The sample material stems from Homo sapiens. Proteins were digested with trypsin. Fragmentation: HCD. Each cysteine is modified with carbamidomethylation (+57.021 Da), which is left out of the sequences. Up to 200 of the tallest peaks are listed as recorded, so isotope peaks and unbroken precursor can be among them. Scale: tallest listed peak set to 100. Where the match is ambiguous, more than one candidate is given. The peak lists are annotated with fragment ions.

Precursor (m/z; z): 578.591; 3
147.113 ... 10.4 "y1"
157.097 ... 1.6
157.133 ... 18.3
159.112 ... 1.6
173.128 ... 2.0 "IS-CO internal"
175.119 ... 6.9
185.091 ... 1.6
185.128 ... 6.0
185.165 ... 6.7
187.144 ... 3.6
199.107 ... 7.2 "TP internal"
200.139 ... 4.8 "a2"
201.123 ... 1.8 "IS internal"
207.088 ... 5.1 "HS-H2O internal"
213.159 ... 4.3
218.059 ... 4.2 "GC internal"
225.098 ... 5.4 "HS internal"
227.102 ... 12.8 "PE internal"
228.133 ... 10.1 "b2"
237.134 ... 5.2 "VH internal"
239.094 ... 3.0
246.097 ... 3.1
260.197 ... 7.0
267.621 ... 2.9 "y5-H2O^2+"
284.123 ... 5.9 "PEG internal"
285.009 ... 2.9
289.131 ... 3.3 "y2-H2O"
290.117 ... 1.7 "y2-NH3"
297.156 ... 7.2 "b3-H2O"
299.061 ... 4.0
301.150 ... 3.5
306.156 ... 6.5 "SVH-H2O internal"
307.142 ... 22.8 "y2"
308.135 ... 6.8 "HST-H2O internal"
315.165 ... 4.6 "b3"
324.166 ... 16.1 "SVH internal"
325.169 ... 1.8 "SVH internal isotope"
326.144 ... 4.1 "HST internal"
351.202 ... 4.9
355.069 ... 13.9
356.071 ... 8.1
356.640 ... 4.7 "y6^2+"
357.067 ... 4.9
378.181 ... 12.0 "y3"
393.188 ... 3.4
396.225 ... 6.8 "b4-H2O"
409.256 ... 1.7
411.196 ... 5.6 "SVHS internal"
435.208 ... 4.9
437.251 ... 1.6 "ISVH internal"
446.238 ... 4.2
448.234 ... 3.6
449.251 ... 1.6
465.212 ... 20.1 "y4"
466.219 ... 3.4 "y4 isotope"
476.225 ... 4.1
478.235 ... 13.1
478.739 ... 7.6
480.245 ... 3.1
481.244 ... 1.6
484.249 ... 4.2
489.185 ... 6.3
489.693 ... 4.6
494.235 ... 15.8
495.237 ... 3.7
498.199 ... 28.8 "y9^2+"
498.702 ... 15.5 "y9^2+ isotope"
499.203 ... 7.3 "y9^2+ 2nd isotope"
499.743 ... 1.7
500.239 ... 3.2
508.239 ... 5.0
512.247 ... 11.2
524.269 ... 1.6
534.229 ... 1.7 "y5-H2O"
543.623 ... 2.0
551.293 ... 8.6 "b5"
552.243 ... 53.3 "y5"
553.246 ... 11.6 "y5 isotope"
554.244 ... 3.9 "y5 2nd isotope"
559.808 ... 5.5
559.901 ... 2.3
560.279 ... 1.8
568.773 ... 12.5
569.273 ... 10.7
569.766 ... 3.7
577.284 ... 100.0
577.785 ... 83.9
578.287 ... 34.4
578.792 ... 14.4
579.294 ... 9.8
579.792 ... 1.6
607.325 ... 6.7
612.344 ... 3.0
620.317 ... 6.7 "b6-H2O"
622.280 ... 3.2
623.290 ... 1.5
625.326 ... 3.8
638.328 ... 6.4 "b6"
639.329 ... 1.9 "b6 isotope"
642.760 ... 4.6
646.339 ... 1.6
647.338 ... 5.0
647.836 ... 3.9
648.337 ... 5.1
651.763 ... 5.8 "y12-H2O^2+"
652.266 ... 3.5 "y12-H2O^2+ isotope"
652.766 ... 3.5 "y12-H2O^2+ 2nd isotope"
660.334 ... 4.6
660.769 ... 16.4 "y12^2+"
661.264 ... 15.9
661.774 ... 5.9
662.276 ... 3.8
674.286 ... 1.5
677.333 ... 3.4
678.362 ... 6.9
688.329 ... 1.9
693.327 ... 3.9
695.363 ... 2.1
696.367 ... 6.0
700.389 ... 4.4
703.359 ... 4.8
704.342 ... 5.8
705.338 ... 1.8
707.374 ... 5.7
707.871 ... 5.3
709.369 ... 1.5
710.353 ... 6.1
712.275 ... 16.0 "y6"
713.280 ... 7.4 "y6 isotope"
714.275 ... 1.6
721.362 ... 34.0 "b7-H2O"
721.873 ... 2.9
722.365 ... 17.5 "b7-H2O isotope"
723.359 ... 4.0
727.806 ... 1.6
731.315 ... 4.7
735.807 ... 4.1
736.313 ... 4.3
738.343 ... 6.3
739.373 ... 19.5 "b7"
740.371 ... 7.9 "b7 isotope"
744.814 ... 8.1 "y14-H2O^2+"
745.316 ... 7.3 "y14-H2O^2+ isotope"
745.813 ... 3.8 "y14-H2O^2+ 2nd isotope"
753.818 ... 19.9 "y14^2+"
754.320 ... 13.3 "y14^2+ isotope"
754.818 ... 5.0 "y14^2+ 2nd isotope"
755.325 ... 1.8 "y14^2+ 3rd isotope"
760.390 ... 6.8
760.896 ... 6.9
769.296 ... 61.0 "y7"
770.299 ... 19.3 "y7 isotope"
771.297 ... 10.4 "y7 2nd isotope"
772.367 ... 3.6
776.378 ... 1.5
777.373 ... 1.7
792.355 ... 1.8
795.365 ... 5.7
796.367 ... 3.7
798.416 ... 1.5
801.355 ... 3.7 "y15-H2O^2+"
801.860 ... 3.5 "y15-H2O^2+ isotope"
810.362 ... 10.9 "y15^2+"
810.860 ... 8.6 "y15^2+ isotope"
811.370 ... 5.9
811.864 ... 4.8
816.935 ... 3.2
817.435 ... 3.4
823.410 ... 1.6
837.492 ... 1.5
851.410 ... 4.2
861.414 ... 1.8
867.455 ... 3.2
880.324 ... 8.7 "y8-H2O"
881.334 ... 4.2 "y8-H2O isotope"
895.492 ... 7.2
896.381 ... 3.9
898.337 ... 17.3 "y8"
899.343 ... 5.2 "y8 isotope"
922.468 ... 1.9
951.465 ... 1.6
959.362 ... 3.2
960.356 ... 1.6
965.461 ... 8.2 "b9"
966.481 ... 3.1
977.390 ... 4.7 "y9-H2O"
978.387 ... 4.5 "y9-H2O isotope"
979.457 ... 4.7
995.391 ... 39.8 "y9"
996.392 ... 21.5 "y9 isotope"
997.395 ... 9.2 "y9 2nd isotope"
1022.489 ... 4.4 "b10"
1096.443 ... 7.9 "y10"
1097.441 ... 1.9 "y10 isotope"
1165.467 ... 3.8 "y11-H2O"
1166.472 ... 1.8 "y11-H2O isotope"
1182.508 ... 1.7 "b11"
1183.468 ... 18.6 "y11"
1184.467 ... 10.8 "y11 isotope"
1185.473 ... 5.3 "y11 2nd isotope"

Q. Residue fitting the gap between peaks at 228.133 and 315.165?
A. The two peaks differ by 87.032; this matches serine (S), residue mass 87.032.

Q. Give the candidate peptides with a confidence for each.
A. (+43.01)-AISVHSTPEGCSSACK
Probability: 99%